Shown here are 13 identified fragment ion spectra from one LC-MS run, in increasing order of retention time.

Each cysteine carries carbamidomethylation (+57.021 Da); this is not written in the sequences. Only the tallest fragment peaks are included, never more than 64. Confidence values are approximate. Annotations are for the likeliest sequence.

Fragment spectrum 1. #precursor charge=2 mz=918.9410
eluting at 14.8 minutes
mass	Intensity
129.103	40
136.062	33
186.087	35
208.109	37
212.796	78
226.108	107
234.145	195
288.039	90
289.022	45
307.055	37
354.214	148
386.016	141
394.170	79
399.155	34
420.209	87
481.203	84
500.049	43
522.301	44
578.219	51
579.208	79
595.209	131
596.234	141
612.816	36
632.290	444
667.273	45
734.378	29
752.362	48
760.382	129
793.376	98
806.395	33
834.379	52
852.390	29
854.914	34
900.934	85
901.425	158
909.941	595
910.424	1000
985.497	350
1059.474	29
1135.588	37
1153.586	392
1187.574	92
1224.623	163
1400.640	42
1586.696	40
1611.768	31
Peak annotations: y2 +SK = 234.15, y4 +AD = 420.21, y6 +PD = 632.29, y7 +K = 760.38, y9 +PQ = 985.50, y11 +PA = 1153.59, y12 +A = 1224.62, y12(2+) = 612.82, y16 = 1611.77, y16(2+) = 806.40, y17(2+) +P = 854.91, b9 = 852.39, y1-H2O = 129.10, y11-H2O = 1135.59, b2-H2O = 208.11, b4-NH3 = 394.17, b5-NH3 = 481.20, b6-NH3 = 596.23, b7-NH3 = 667.27, b9-H2O = 834.38, b11-H2O = 1059.47, b12-H2O = 1187.57, b14-NH3 = 1400.64, b16-NH3 = 1586.70, b16-H2O(2+) = 793.38, parent-H2O(2+) = 909.94, parent-NH3(2+) = 910.42, int. AN = 186.09, int. PQK = 354.21, int. PAPQK = 522.30
Best candidate: QPANSDAPAPQKPDADSK
How sure: 0.99
Close rivals: n/a
Calculated mass: 1835.8650 Da
Precursor mass error: +1.3 ppm
Share of listed intensity explained: 79%
From protein: Acetyl-coenzyme A carboxylase carboxyl transferase subunit beta (accD, Q57AF3)

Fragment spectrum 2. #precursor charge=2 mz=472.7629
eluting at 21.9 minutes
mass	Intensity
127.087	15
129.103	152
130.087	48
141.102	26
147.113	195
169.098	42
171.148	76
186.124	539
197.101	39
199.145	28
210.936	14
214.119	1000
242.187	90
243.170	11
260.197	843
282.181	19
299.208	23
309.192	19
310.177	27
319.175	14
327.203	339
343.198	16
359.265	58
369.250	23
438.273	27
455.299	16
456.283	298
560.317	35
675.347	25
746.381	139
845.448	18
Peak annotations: y3 +GSR = 319.18, y5 +QL = 560.32, y6 +D = 675.35, y7 +A = 746.38, y8 +V = 845.45, b2 +VV = 199.15, a2 = 171.15, a3 = 242.19
Best candidate: VVADQLGSR
How sure: 0.90
Close rivals: n/a
Calculated mass: 943.5087 Da
Precursor mass error: +2.7 ppm
Share of listed intensity explained: 10%
From protein: 3-deoxy-D-manno-octulosonic acid transferase (kdtA, Q579N0)

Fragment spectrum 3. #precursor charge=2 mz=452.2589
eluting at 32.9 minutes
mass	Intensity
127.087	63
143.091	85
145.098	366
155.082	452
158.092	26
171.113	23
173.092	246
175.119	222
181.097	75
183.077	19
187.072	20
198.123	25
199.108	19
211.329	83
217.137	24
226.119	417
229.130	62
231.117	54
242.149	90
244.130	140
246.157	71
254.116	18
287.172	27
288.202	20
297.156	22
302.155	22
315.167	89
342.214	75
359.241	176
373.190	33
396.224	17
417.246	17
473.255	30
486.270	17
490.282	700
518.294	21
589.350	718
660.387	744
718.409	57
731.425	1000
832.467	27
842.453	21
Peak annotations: y1 +R = 175.12, y2 +A = 246.16, y3 +L = 359.24, y4 +M = 490.28, y5 +V = 589.35, y6 +A = 660.39, y7 +A = 731.43, y8 +T = 832.47, b2 +AT = 173.09, b3 +A = 244.13, b4 +A = 315.17, y1-NH3 = 158.09, y2-NH3 = 229.13, y3-NH3 = 342.21, y4-NH3 = 473.26, b2-H2O = 155.08, b3-H2O = 226.12, b4-H2O = 297.16, b5-H2O = 396.22, a2 = 145.10, a4 = 287.17, int. AV = 171.11, int. VM = 231.12, int. AAV = 242.15, int. AVM = 302.16, int. AAVM = 373.19
Best candidate: ATAAVMLAR
How sure: 0.99
Close rivals: n/a
Calculated mass: 902.5008 Da
Precursor mass error: +2.7 ppm
Share of listed intensity explained: 91%
From protein: Twin-arginine translocation signal domain protein (BruAb1_0518, Q57EM5)

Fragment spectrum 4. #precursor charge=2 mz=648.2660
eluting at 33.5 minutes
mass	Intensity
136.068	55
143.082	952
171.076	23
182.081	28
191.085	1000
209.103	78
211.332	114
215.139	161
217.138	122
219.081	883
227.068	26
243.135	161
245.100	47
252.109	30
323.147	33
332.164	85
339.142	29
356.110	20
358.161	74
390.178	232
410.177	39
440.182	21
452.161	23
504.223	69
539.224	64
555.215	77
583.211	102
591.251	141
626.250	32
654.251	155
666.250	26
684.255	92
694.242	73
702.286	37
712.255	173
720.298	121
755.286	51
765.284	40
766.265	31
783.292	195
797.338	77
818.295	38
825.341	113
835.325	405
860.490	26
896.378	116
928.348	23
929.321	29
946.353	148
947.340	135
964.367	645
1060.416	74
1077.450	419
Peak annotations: y1 +Y = 182.08, y3 +HA = 390.18, y4 +N = 504.22, y5 +S = 591.25, y6 +E = 720.30, y7 +D = 835.33, y8 +E = 964.37, y9 +I = 1077.45, y9(2+) = 539.22, b2 +SM = 219.08, b3 +I = 332.16, y6-H2O = 702.29, y7-NH3 = 818.30, y8-H2O = 946.35, y8-NH3 = 947.34, y9-NH3 = 1060.42, a2 = 191.09, int. HA = 209.10, int. IE-CO = 215.14, int. IE = 243.14, int. NH = 252.11, int. NHA = 323.15, int. SNH = 339.14, int. IED = 358.16, int. SNHA = 410.18
Best candidate: SMIEDESNHAY
How sure: 0.99
Close rivals: n/a
Calculated mass: 1294.5136 Da
Precursor mass error: +3.0 ppm
Share of listed intensity explained: 64%
From protein: CydB, cytochrome d ubiquinol oxidase, subunit II (cydB, F8WJS6)

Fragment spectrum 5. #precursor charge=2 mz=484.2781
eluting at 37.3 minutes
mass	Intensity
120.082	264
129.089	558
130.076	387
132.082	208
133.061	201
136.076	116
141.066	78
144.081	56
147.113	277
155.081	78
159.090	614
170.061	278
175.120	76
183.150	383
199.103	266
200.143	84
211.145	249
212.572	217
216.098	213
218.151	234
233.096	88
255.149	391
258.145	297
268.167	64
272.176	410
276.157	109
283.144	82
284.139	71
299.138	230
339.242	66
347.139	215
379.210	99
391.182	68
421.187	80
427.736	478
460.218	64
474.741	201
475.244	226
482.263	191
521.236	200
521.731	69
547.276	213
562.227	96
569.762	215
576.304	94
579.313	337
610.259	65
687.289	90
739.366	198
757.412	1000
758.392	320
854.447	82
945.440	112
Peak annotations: y1 +K = 147.11, y2 +E = 276.16, y3 +D = 391.18, y5 +GV = 547.28, y7 +PL = 757.41, y7(2+) = 379.21, y8(2+) +P = 427.74, b2 +IP = 211.15, y2-H2O = 258.15, a2 = 183.15, int. PLG = 268.17, int. PLGVD = 482.26, int. PPLGVD = 579.31
Best candidate: IPPLGVDEK
How sure: 0.99
Close rivals: n/a
Calculated mass: 966.5386 Da
Precursor mass error: +3.1 ppm
Share of listed intensity explained: 33%
From protein: Pseudouridine synthase (BruAb1_1005, Q57DC9)

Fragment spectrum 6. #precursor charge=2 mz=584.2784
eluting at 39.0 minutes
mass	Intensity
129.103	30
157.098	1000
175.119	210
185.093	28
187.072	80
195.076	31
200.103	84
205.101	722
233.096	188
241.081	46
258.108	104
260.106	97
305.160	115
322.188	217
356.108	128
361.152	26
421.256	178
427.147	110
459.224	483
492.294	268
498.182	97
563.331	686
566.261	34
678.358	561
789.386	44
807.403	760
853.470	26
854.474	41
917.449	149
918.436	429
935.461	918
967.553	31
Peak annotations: y1 +R = 175.12, y2 +F = 322.19, y3 +V = 421.26, y4 +A = 492.29, y5 +A = 563.33, y6 +D = 678.36, y7 +E = 807.40, y8 +Q = 935.46, b2 +TM = 233.10, b3 +Q = 361.15, y2-NH3 = 305.16, y7-H2O = 789.39, y8-H2O = 917.45, y8-NH3 = 918.44, y8-H2O(2+) = 459.22, a2 = 205.10, int. DA = 187.07, int. QE = 258.11, int. MQ = 260.11
Best candidate: TMQEDAAVFR
How sure: 0.99
Close rivals: n/a
Calculated mass: 1166.5390 Da
Precursor mass error: +2.8 ppm
Share of listed intensity explained: 79%
From protein: Succinate dehydrogenase flavoprotein subunit (sdhA, Q57AZ4)

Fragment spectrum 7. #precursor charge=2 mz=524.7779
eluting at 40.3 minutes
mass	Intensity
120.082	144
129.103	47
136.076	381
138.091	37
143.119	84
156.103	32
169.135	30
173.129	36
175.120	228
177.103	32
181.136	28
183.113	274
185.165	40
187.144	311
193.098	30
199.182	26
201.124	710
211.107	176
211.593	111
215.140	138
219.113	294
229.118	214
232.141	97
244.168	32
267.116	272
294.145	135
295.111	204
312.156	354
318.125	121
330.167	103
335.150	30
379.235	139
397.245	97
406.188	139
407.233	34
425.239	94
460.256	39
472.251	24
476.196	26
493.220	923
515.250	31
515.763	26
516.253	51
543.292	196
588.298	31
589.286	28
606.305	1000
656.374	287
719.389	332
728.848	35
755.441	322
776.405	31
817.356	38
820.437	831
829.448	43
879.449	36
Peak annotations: y1 +R = 175.12, y2 +C = 335.15, y3 +A = 406.19, y4 +S = 493.22, y5 +L = 606.31, y6 +L = 719.39, y7 +T = 820.44, y8(2+) +V = 460.26, b2 +EV = 229.12, b3 +T = 330.17, y2-NH3 = 318.13, y4-NH3 = 476.20, y5-H2O = 588.30, b2-H2O = 211.11, b3-H2O = 312.16, b4-H2O = 425.24, a2 = 201.12, int. TL-CO = 187.14, int. TL = 215.14
Best candidate: EVTLLSACR
How sure: 0.99
Close rivals: n/a
Calculated mass: 1047.5383 Da
Precursor mass error: +2.8 ppm
Share of listed intensity explained: 61%
From protein: C-type lysozyme inhibitor domain-containing protein (BruAb1_0102, Q57FR6)

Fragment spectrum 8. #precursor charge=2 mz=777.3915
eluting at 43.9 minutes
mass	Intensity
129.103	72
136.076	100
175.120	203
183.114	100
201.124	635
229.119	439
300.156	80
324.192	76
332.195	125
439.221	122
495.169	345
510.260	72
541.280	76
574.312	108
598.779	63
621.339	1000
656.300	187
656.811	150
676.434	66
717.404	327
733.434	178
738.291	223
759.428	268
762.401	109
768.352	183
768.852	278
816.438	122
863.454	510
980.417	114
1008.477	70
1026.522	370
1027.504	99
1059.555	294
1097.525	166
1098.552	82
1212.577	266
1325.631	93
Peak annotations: y3 +NAK = 332.20, y7 = 762.40, y8 +T = 863.45, y9 +Y = 1026.52, y11 +DA = 1212.58, b2 +EV = 229.12, y1-H2O = 129.10, b3-H2O = 324.19, b4-H2O = 439.22, b5-H2O = 510.26, a2 = 201.12, int. LDA = 300.16, immonium Y = 136.08
Best candidate: EVLDAYTETSINAK
How sure: 0.90
Close rivals: n/a
Calculated mass: 1552.7621 Da
Precursor mass error: +4.1 ppm
Share of listed intensity explained: 38%
From protein: Bacterial surface antigen (D15) domain-containing protein (BruAb1_0048, Q57FW8)

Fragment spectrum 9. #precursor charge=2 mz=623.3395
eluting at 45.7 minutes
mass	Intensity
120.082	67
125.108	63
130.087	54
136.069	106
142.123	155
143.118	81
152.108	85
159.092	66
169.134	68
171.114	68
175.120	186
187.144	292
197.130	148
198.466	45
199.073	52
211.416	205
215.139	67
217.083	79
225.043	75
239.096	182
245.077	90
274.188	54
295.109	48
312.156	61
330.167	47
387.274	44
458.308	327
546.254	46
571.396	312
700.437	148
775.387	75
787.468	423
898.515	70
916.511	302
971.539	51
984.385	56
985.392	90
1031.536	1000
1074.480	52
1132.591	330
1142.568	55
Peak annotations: y1 +R = 175.12, y2 +V = 274.19, y3 +L = 387.27, y4 +A = 458.31, y5 +I = 571.40, y6 +E = 700.44, y7 +S = 787.47, y8 +E = 916.51, y9 +D = 1031.54, y10 +T = 1132.59, b2 +LT = 215.14, b3 +D = 330.17, b2-H2O = 197.13, b3-H2O = 312.16, a2 = 187.14, int. TD-H2O = 199.07, int. TD = 217.08, int. DE = 245.08
Best candidate: LTDESEIALVR
How sure: 0.99
Close rivals: n/a
Calculated mass: 1244.6612 Da
Precursor mass error: +2.6 ppm
Share of listed intensity explained: 68%
From protein: Arginine--tRNA ligase (argS, Q57DN0)

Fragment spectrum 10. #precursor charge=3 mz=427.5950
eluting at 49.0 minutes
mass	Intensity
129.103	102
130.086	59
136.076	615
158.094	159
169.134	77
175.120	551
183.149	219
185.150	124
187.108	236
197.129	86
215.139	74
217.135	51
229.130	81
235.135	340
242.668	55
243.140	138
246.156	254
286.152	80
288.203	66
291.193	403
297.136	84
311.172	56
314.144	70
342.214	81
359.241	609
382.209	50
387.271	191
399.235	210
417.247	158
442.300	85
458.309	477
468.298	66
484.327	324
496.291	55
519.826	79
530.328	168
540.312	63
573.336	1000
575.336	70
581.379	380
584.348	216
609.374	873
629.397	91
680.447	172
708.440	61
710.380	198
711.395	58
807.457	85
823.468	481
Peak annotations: y1 +R = 175.12, y2 +A = 246.16, y3 +L = 359.24, y4 +V = 458.31, y5 +D = 573.34, y9(2+) = 519.83, y10(2+) +E = 584.35, b3 +LER = 399.24, b4 +P = 496.29, b5 +L = 609.37, b6 +V = 708.44, b7 +D = 823.47, y1-NH3 = 158.09, y2-NH3 = 229.13, y3-NH3 = 342.21, y10-H2O(2+) = 575.34, b3-NH3 = 382.21, a2 = 215.14, a5 = 581.38, a6 = 680.45, int. ER = 286.15
Best candidate: LERPLVDVLAR
How sure: 0.99
Close rivals: n/a
Calculated mass: 1279.7612 Da
Precursor mass error: +1.5 ppm
Share of listed intensity explained: 58%
From protein: DNA polymerase I (polA, Q57FP8)

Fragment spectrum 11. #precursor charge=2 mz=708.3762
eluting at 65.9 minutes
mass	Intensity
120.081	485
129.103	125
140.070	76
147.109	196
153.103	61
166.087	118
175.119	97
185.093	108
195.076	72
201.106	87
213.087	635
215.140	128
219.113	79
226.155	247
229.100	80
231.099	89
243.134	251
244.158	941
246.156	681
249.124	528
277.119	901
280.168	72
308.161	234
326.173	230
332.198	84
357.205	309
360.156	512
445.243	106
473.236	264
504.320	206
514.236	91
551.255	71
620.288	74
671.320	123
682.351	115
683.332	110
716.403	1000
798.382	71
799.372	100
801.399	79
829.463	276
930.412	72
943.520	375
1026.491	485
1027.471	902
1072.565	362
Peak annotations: y4 = 504.32, y6 +PD = 716.40, y8 +NL = 943.52, y9 +E = 1072.57, b2 +ET = 231.10, y1-H2O = 129.10, y2-H2O = 226.16, b2-H2O = 213.09, b3-H2O = 326.17, b6-H2O = 682.35, b6-NH3 = 683.33, int. PDF = 360.16, immonium F = 120.08
Best candidate: ETLENLPDFLPK
How sure: 0.90
Close rivals: n/a
Calculated mass: 1414.7344 Da
Precursor mass error: +2.4 ppm
Share of listed intensity explained: 36%
From protein: Protein translocase subunit SecDF (secDF, P0C117)

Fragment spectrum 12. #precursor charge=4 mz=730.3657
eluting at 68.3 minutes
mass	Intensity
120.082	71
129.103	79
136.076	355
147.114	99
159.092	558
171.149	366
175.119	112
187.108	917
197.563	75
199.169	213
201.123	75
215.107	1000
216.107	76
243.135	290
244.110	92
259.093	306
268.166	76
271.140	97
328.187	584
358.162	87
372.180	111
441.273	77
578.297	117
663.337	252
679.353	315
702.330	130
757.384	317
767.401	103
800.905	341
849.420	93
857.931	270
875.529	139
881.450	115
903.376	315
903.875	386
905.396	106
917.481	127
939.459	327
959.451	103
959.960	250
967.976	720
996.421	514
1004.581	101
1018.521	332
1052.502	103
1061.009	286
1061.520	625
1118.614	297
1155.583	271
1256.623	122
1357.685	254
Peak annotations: y1 +R = 175.12, y7 = 917.48, y8 +T = 1018.52, y9 +H = 1155.58, y9(2+) = 578.30, y10 +T = 1256.62, y11 +T = 1357.69, y11(2+) = 679.35, y13(2+) +GV = 757.38, y14(2+) +S = 800.91, y15(2+) +N = 857.93, y16(2+) +Y = 939.46, y17(2+) +G = 967.98, y18(2+) +W = 1061.01, b2 +DV = 215.11, b3 +L = 328.19, b4 +L = 441.27, y15-NH3(2+) = 849.42, y17-NH3(2+) = 959.45, y18-NH3(2+) = 1052.50, a2 = 187.11, int. VT = 201.12, int. LE = 243.14, int. WG = 244.11, int. EE = 259.09, int. EEV = 358.16, immonium Y = 136.08, immonium W = 159.09
Best candidate: DVLLEEVWGYNSGVTTHTLETHVYR
How sure: 0.99
Close rivals: n/a
Calculated mass: 2917.4246 Da
Precursor mass error: +3.1 ppm
Share of listed intensity explained: 65%
From protein: DNA-binding response regulator (BruAb1_1981, Q57AP9)

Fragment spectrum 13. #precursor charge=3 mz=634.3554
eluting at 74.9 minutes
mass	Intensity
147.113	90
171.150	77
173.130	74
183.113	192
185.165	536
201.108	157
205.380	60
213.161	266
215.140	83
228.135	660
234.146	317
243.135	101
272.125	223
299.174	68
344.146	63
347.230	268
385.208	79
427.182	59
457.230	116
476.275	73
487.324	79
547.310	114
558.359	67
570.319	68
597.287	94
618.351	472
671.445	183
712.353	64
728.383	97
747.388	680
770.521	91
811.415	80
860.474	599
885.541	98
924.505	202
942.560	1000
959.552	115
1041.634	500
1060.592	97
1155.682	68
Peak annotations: y1 +K = 147.11, y2 +S = 234.15, y3 +L = 347.23, y4 +E = 476.28, y5 +A = 547.31, y6 +A = 618.35, y7 +E = 747.39, y8 +L = 860.47, y9 +V = 959.55, y10 +T = 1060.59, b2 +IV = 213.16, b4 +ED = 457.23, b5 +L = 570.32, b7 +SA = 728.38, y11-H2O = 1155.68, b9-H2O = 924.51, a2 = 185.17, int. LT = 215.14, int. LE = 243.14, int. EAA = 272.13, int. VED = 344.15, int. LEAA = 385.21
Best candidate: IVEDLSALTVLEAAELSK
How sure: 0.99
Close rivals: n/a
Calculated mass: 1900.0405 Da
Precursor mass error: +2.0 ppm
Share of listed intensity explained: 57%
From protein: Large ribosomal subunit protein bL12 (rplL, P0A470)
Apparently also in the isolation window: GAVVGDVLANLLK [z=2] - b3 = 228.14, y4 = 487.32, y5 = 558.36, y6 = 671.45, y7 = 770.52, y8 = 885.54, y9 = 942.56, y10 = 1041.63

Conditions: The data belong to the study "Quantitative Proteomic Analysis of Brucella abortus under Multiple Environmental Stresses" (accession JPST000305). The sample comes from Brucella abortus. Sample details: strain: 104-M; material: cells. Proteolysis was carried out with trypsin. The measurements were made on Q Exactive.